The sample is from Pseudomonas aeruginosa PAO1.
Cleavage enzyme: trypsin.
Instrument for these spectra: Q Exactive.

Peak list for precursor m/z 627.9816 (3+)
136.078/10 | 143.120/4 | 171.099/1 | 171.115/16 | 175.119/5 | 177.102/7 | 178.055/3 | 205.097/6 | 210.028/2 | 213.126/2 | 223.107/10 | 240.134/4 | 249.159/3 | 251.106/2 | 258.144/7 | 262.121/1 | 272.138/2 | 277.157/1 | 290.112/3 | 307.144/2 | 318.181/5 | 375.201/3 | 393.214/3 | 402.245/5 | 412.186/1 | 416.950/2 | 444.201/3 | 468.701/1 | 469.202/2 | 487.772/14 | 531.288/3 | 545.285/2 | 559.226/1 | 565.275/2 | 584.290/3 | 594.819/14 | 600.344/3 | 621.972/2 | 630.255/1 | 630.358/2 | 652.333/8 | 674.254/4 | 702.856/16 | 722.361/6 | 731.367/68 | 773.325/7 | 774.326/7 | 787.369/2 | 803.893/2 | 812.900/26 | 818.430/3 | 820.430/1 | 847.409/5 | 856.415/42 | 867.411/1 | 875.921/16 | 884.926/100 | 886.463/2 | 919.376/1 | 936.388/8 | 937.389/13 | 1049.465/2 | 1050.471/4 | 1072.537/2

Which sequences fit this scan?
IGSYGTDVDRSTVEINR, high, 99%

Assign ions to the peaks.
136.078 = imm. Y, 143.120 = a2, 171.115 = b2, 175.119 = y1, 240.134 = b3-H2O, 258.144 = b3, 272.138 = y2-NH3, 402.245 = y3, 487.772 = y8^2, 531.288 = y4, 545.285 = y9^2, 594.819 = y10^2, 621.972 = parent-H2O^3, 630.358 = y5, 652.333 = y11^2, 702.856 = y12^2, 722.361 = y13-H2O^2, 731.367 = y13^2, 803.893 = y14-H2O^2, 812.900 = y14^2, 818.430 = y7, 847.409 = y15-H2O^2, 856.415 = y15^2, 875.921 = y16-H2O^2, 884.926 = y16^2, 1072.537 = y9-NH3

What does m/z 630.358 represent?
The signal at m/z 630.358 corresponds to y5, namely the last 5 residues (VEINR), charge 1+.

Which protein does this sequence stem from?
Glycine zipper domain-containing protein (PA0070, Q9I762), residues 126 to 142.

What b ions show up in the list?
b2 and b3.